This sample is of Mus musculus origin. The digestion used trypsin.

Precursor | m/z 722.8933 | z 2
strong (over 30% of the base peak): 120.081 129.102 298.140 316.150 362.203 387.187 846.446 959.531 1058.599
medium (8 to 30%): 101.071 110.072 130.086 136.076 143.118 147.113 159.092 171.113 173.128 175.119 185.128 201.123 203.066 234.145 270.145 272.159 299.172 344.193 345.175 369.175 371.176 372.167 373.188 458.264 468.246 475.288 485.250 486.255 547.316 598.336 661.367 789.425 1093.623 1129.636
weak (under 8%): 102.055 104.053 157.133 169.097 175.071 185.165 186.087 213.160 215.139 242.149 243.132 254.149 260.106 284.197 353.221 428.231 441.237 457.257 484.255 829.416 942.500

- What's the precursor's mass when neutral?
  M = (m/z − 1.00728) × 2 = 1443.772 Da.

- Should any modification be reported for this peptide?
  No reportable modification.

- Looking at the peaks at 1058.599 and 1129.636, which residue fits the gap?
  Observed difference: 71.037. Matching residue: alanine (A). Residue mass: 71.037.

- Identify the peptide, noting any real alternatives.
  DSLAVLGQWIQSK - 99%

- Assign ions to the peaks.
  101.071: immonium Q
129.102: y1-H2O
130.086: y1-NH3
143.118: AV-CO internal
147.113: y1
157.133: LA-CO internal
159.092: immonium W
171.113: AV internal
173.128: SL-CO internal
175.071: a2
185.128: LA internal
185.165: VL-CO internal
186.087: GQ internal
201.123: SL internal
203.066: b2
213.160: VL internal
234.145: y2
242.149: IQ internal
254.149: SLA-H2O internal
272.159: SLA internal
284.197: LAV internal
298.140: b3-H2O
299.172: LGQ internal
316.150: b3
344.193: y3-H2O
345.175: y3-NH3
362.203: y3
369.175: b4-H2O
372.167: GQW internal
387.187: b4
428.231: QWI internal
458.264: y4-NH3
468.246: b5-H2O
475.288: y4
485.250: LGQW internal
486.255: b5
661.367: y5
789.425: y6
829.416: y7-NH3
846.446: y7
942.500: y8-NH3
959.531: y8
1058.599: y9
1129.636: y10